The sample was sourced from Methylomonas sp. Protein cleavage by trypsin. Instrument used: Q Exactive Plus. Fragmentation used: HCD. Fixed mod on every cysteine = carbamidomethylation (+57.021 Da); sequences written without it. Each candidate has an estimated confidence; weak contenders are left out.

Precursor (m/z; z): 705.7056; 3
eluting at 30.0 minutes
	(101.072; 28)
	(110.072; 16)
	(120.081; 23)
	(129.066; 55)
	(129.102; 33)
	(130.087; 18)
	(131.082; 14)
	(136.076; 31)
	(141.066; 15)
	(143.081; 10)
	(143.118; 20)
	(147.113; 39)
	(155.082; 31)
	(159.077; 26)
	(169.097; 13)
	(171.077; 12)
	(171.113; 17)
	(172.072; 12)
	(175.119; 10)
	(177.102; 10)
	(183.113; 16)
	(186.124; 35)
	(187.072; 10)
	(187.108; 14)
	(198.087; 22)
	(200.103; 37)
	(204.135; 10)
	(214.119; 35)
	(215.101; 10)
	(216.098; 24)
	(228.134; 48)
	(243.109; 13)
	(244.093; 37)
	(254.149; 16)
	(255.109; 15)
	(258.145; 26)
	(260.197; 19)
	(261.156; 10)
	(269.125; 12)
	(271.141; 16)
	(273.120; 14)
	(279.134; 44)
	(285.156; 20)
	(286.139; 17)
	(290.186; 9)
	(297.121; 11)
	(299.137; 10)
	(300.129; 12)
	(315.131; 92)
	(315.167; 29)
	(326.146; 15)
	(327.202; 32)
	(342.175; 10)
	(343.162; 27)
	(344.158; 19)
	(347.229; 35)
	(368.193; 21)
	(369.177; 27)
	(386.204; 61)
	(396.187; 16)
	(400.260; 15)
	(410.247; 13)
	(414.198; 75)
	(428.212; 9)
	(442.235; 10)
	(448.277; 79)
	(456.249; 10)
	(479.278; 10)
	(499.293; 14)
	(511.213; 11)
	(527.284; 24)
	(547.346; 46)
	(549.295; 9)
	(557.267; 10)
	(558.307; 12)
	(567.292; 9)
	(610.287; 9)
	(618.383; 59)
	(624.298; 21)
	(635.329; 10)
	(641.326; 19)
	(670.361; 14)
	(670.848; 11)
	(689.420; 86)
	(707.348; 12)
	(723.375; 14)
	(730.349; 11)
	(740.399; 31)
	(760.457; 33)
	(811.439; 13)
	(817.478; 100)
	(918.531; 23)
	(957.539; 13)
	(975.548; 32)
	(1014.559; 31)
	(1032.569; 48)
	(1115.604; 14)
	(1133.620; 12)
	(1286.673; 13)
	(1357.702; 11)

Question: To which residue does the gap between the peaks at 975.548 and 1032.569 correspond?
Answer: The difference is 57.021, which corresponds to glycine (G), residue mass 57.021.

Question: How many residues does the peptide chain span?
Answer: 24 amino acid residues.

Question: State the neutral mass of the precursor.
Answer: Multiplying (m/z − 1.00728) by 3 gives a neutral mass of 2114.095 Da.

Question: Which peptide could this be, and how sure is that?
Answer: AGADVINVAGNTGGTGAAAVTSLK (confidence 0.99)

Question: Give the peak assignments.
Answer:
101.072: a(2)
129.066: b(2)
129.102: y(1)-H2O
130.087: y(1)-NH3
131.082: internal TG-CO
141.066: internal TG-H2O
143.081: internal AA
143.118: internal VA-CO
147.113: y(1)
159.077: internal TG
171.113: internal VA
172.072: internal GN
186.124: internal NV-CO
187.072: internal AD
187.108: internal DV-CO
198.087: internal NT-H2O
200.103: b(3)
214.119: internal NV
215.101: internal DV
216.098: internal NT
228.134: internal IN
243.109: internal AGN
244.093: internal GAD
255.109: internal GNT-H2O
260.197: y(2)
271.141: internal GAAA
273.120: internal GNT
285.156: internal NVA
286.139: internal ADV
297.121: b(4)-H2O
315.131: b(4)
327.202: internal VIN
342.175: internal NVAG
343.162: internal GADV
344.158: internal AGNT
347.229: y(3)
386.204: a(5)
396.187: b(5)-H2O
414.198: b(5)
448.277: y(4)
479.278: y(11)-H2O++
527.284: b(6)
547.346: y(5)
558.307: y(13)-H2O++
618.383: y(6)
624.298: b(7)-NH3
641.326: b(7)
689.420: y(7)
740.399: b(8)
760.457: y(8)
811.439: b(9)
817.478: y(9)
918.531: y(10)
957.539: y(11)-H2O
975.548: y(11)
1014.559: y(12)-H2O
1032.569: y(12)
1115.604: y(13)-H2O
1133.620: y(13)
1286.673: y(15)-H2O
1357.702: y(16)-H2O

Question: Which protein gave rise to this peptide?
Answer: Glutamate synthase large subunit (A1353_22140, A0A177LYP6, Methylomonas methanica), residues 1178 to 1201 (shared; other genes: 5).